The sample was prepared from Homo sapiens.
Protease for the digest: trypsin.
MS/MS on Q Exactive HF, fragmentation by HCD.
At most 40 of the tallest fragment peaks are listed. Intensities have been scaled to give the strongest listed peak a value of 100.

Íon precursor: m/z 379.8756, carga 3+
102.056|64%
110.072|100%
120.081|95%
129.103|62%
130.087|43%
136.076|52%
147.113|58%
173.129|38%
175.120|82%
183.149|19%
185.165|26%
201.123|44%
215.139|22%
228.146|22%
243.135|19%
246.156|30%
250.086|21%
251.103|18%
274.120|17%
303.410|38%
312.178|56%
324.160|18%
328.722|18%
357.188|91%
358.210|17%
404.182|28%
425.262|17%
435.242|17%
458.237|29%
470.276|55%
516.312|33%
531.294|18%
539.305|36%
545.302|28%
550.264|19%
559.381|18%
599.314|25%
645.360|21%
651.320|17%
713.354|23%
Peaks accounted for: 110.07 imm H; 357.19 b3; 175.12 y1; 102.06 imm E; 312.18 y2; 470.28 b4; 539.31 y4; 599.31 b5; 713.35 b6; 228.15 b2; 425.26 y3; 651.32 y5-NH3
Sequence: RAEIENLHR [near certain]
Mods: none
Chemical formula: C47H80N18O15
Precursor mass error: -0.1 ppm
Share of listed intensity explained: 40%
Backbone bonds with an ion: 7 of 8
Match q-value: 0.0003
Source protein: Myelin-oligodendrocyte glycoprotein (MOG, Q16653)
Organism: Homo sapiens
Observed mass: 1136.605 Da